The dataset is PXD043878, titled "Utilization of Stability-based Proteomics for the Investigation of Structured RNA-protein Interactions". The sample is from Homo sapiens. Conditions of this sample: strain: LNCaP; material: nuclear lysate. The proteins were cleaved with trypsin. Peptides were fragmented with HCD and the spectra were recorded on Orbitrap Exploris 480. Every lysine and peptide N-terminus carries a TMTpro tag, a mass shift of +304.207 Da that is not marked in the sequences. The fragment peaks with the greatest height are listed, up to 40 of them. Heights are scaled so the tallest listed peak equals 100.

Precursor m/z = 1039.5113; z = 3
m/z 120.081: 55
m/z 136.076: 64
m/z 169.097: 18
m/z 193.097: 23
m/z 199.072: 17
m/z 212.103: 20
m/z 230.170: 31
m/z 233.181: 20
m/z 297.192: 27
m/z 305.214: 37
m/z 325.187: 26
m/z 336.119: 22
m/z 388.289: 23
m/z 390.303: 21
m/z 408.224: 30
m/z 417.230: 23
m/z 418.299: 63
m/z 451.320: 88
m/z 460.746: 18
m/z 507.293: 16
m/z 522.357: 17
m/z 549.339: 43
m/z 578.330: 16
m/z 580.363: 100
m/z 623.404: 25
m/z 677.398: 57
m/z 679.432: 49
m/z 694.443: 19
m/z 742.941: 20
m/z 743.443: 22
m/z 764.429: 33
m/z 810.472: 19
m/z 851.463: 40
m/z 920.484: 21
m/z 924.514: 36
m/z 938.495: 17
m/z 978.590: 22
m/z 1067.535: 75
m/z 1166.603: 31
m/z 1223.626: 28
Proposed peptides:
- IMQSSSEVGYDAMAGDFVNMVEK 99%
Formula: C122[13C]14H216N28[15N]4O44S3
Calculated monoisotopic mass: 3115.5161 Da
Error: -1.3 ppm
Matched intensity: 68%
Bonds covered: 14 of 22
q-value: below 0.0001
Species: Homo sapiens
Precursor neutral mass: 3115.512 Da
Order not shown by the fragments: Y10-V18
Fragment assignments: 451.320 -> y1, 580.363 -> y2, 679.432 -> y3, 810.472 -> y4, 924.514 -> y5, 418.299 -> b1, 549.339 -> b2, 677.398 -> b3, 764.429 -> b4, 851.463 -> b5, 938.495 -> b6, 1067.535 -> b7, 1166.603 -> b8, 1223.626 -> b9, 920.484 -> b6-H2O, 390.303 -> a1, 336.119 -> GYD internal, 120.081 -> immonium F, 136.076 -> immonium Y, 305.214 -> whole tag